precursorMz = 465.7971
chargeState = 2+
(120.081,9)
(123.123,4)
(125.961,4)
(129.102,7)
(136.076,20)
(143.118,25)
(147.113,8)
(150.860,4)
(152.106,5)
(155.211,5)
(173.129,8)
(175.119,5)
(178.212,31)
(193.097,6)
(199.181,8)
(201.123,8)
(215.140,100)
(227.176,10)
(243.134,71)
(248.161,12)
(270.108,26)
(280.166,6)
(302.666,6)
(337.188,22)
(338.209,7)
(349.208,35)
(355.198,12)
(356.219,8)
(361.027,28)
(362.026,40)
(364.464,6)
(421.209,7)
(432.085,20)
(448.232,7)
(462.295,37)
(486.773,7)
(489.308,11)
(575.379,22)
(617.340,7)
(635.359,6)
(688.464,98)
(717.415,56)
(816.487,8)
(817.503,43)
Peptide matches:
  LELILTTK, probability 0.99
Modifications: none; Monoisotopic mass: 929.5797 Da; Mass error: -0.1 ppm; Matched intensity: 53%; Bonds covered: 7 of 7; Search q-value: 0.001; Stretches of unproven order: none
Ion assignments:
147.113,y1
248.161,y2
349.208,y3
462.295,y4
575.379,y5
688.464,y6
817.503,y7
243.134,b2
356.219,b3
129.102,y1-H2O
338.209,b3-H2O
215.140,a2
199.181,internal-LI-CO
227.176,internal-LI

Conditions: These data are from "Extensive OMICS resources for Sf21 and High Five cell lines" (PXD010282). Organisms in this study: Spodoptera frugiperda and Trichoplusia ni. Sample details: strain: High Five; material: cells; extract: tryptic peptides, high pH reversed-phase prefractionated; method: MaxQuant Andromeda peak list, HCD FTMS. Proteins were subjected to digestion with trypsin. Charge deconvolution was applied to those fragments whose charge was readable.